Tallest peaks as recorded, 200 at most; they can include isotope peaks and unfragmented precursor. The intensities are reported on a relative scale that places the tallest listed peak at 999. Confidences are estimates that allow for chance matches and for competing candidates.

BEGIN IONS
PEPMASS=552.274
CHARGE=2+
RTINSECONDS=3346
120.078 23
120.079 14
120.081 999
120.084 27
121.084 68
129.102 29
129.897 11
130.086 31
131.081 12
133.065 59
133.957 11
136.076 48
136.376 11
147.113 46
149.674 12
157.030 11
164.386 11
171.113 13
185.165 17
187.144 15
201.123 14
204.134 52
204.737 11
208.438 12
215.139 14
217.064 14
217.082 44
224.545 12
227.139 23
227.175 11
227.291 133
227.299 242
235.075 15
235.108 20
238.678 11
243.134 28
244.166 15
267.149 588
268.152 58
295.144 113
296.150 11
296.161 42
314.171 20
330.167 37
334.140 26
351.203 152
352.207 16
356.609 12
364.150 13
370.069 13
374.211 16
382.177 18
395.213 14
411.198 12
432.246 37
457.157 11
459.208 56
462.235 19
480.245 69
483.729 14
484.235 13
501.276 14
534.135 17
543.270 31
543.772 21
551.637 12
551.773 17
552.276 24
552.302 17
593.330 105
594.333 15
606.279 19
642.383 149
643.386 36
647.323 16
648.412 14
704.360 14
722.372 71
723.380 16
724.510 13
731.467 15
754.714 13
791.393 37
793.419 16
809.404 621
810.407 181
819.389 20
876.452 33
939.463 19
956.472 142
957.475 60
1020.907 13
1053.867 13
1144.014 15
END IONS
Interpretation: FFSELEFGK
Confidence: 99%
Not ruled out: none
Calculated monoisotopic mass: 1102.5335 Da; Explained intensity: 72%; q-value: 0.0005; From protein: Sorbin and SH3 domain-containing protein 1 (SORBS1, Q9BX66); Measured neutral mass: 1102.533 Da; Order not fixed by the main ion series: none
Fragment ions:
* 120.081 = F immonium
* 121.084 = F immonium M+1
* 129.102 = y1-H2O
* 130.086 = y1-NH3
* 147.113 = y1
* 204.134 = y2
* 215.139 = EL-CO internal
* 217.082 = SE internal
* 235.108 = FS internal
* 243.134 = EL internal
* 267.149 = a2
* 268.152 = a2 M+1
* 295.144 = b2
* 296.150 = b2 M+1
* 330.167 = SEL internal
* 334.140 = EFG internal
* 351.203 = y3
* 352.207 = y3 M+1
* 364.150 = FSE internal
* 382.177 = b3
* 459.208 = SELE internal
* 462.235 = y4-H2O
* 480.245 = y4
* 543.270 = precursor-H2O++
* 543.772 = precursor-H2O++ M+1
* 552.276 = precursor++
* 593.330 = y5
* 594.333 = y5 M+1
* 704.360 = y6-H2O
* 722.372 = y6
* 723.380 = y6 M+1
* 791.393 = y7-H2O
* 809.404 = y7
* 810.407 = y7 M+1
* 956.472 = y8
* 957.475 = y8 M+1

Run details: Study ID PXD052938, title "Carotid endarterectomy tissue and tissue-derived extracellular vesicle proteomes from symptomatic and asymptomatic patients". Taxon: Homo sapiens. Peptides were generated by digestion with trypsin. Instrument used: Orbitrap Exploris 480. Fragmentation used: HCD.